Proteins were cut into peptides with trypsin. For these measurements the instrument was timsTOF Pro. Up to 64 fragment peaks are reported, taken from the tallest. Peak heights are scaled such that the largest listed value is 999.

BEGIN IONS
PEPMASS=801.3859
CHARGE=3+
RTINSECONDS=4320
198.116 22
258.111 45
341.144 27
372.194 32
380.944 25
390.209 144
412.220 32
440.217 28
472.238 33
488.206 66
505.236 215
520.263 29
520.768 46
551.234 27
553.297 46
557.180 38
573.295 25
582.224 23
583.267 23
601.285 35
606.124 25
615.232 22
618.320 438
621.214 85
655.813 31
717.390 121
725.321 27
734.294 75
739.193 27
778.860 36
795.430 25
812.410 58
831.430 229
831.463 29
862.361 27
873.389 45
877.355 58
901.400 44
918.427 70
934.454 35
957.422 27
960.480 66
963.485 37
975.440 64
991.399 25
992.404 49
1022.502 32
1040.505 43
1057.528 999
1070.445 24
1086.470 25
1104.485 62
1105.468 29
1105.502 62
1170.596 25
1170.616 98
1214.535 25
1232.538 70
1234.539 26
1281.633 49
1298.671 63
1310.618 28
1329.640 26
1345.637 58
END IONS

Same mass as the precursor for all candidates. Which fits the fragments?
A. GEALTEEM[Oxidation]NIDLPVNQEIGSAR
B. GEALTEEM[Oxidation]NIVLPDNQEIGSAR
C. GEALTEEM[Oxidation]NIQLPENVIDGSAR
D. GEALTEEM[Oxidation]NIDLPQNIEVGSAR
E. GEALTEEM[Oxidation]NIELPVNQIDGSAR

Option C. The counts of b and y ions that match are 8 for A, 8 for B, 17 for C, 9 for D and 10 for E.

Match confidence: 98%
Ion assignments: 258.111 -> b3; 341.144 -> int(PEN); 372.194 -> y4-18; 390.209 -> y4; 472.238 -> b5; 488.206 -> y5-17; 505.236 -> y5; 520.263 -> y10-18^2; 553.297 -> int(PENVI); 583.267 -> b6-18; 601.285 -> b6; 618.320 -> y6; 717.390 -> y7; 831.430 -> y8; 877.355 -> b8; 960.480 -> y9; 991.399 -> b9; 1040.505 -> y10-17; 1057.528 -> y10; 1086.470 -> b10-18; 1104.485 -> b10; 1170.616 -> y11; 1214.535 -> b11-18; 1232.538 -> b11; 1281.633 -> y12-17; 1298.671 -> y12; 1345.637 -> b12